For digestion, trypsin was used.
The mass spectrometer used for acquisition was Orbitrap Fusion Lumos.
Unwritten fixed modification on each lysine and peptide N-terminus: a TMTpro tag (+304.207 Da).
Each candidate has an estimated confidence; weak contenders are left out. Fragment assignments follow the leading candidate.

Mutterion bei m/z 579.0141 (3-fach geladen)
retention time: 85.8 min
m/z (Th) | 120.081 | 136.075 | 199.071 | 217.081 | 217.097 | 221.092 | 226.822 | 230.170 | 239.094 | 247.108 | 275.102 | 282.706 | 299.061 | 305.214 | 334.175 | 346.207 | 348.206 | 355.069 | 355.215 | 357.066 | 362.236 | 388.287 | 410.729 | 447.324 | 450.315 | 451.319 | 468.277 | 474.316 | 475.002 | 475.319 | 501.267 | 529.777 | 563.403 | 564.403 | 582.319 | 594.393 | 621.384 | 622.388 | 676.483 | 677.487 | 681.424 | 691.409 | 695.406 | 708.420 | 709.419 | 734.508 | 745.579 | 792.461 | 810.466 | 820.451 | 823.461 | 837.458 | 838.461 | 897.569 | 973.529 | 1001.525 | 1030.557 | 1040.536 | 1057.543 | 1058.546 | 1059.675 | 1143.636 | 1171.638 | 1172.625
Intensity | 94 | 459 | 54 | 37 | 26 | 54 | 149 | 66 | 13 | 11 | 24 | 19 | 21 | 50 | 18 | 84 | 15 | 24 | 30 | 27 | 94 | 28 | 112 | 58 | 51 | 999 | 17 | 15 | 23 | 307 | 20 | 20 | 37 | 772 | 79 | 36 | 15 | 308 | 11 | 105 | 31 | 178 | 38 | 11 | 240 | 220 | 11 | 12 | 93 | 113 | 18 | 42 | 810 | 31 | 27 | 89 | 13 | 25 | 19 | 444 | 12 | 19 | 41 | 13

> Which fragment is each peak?
451.319 y(1) +K
564.403 y(2) +L
282.706 y(2)^2
677.487 y(3) +L
734.508 y(4) +G
897.569 y(5) +Y
362.236 b(1) +G
475.319 b(2) +I
622.388 b(3) +F
709.419 b(4) +S
838.461 b(5) +E
1001.525 b(6) +Y
1058.546 b(7) +G
1171.638 b(8) +L
691.409 b(4)-18
820.451 b(5)-18
1040.536 b(7)-18
447.324 a(2)
594.393 a(3)
681.424 a(4)
810.466 a(5)
973.529 a(6)
1030.557 a(7)
1143.636 a(8)
199.071 int SE-18
217.081 int SE
221.092 int YG
334.175 int YGL
120.081 imm F
136.075 imm Y
305.214 tag ion

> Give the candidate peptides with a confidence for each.
GIFSEYGLLK (0.99)

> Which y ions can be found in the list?
y1, y2, y3, y4 and y5.